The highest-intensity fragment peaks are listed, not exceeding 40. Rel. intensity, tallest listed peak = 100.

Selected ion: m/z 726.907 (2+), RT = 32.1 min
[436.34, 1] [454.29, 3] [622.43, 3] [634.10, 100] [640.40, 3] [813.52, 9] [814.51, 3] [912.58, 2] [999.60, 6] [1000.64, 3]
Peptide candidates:
1) SVPGISVPDALIER (90%)
Formula: C64H109N17O21; Calculated mass: 1451.7984 Da; Matched intensity: 100%; Cleavages seen: 4 of 13; Order not fixed by the main ion series: S1-V2, P3-I5, P8-R14
Peak identities: 436.34 b5-18 | 454.29 b5 | 622.43 b7-18 | 634.10 y12^2 | 640.40 b7 | 813.52 y7 | 814.51 y7 isotope | 912.58 y8 | 999.60 y9 | 1000.64 y9 isotope

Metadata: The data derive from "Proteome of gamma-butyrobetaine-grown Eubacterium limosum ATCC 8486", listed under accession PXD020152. Sample species: Eubacterium limosum. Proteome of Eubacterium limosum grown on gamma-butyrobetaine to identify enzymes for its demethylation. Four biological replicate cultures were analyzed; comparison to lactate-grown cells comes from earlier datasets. Recorded for this sample: strain: ATCC 8486; genome: CP019962.1; material: cells; treatment: gamma-butyrobetaine as growth substrate; dose: 50 mM; medium: defined anaerobic low salt medium. Proteins were digested with trypsin. Data acquired on Orbitrap Fusion. Fragment tolerance: 0.5 m/z.